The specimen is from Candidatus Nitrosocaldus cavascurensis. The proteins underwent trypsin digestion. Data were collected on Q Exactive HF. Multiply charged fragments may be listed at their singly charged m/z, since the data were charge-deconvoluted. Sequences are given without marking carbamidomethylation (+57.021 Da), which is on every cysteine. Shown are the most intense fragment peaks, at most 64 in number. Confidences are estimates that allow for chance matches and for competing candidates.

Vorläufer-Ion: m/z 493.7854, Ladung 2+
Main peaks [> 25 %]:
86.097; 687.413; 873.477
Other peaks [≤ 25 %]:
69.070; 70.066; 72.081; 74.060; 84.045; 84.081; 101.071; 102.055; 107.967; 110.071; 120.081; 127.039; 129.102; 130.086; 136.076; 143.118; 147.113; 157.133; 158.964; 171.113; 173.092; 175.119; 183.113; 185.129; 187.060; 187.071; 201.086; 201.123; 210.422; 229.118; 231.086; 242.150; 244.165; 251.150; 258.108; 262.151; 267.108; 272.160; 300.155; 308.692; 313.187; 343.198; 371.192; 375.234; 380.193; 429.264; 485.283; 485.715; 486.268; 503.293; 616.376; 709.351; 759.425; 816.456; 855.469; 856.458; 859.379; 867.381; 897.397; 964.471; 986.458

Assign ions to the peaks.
{"Imm-E-H2O": 84.045, "Imm-L/I": 86.097, "Imm-Q": 101.071, "Imm-E": 102.055, "a2": 143.118, "int. AL-CO": 157.133, "b2": 171.113, "int. EA-CO": 173.092, "y1": 175.119, "int. LS-H2O": 183.113, "int. AL": 185.129, "int. GE": 187.071, "int. EA": 201.086, "int. LS": 201.123, "int. LQ": 242.150, "int. GEA": 258.108, "y2": 262.151, "a3": 272.160, "b3": 300.155, "y5^2": 308.692, "int. ALQ": 313.187, "a4": 343.198, "b4": 371.192, "y3": 375.234, "y4-H2O": 485.283, "y4-NH3": 486.268, "y4": 503.293, "y5": 616.376, "y6": 687.413, "y7": 816.456, "y8-H2O": 855.469, "y8-NH3": 856.458, "y8": 873.477}

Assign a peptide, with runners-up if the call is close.
- IGEALQLSR	99%